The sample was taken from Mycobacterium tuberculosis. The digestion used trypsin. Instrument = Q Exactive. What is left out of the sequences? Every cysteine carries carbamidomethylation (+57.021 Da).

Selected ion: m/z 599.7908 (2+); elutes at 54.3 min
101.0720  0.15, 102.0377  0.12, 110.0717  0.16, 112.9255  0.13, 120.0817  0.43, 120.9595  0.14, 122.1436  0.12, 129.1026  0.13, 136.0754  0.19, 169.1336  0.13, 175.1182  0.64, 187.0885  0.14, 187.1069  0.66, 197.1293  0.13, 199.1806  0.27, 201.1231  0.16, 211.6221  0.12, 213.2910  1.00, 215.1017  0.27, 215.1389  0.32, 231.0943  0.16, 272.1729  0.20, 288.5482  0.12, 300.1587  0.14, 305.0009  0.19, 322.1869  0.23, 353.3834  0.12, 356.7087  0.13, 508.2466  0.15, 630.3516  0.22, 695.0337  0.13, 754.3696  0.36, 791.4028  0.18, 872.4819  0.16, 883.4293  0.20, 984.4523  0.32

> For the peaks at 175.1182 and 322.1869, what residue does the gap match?
The interval measures 147.0687 and matches phenylalanine (F), residue mass 147.0684.

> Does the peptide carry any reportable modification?
No.

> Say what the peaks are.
[(120.0817, "imm F"), (175.1182, "y1"), (187.1069, "a2"), (215.1017, "b2"), (322.1869, "y2"), (508.2466, "y4"), (883.4293, "y7")]

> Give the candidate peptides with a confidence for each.
- DVTEFVGEFR - 0.99

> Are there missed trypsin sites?
None.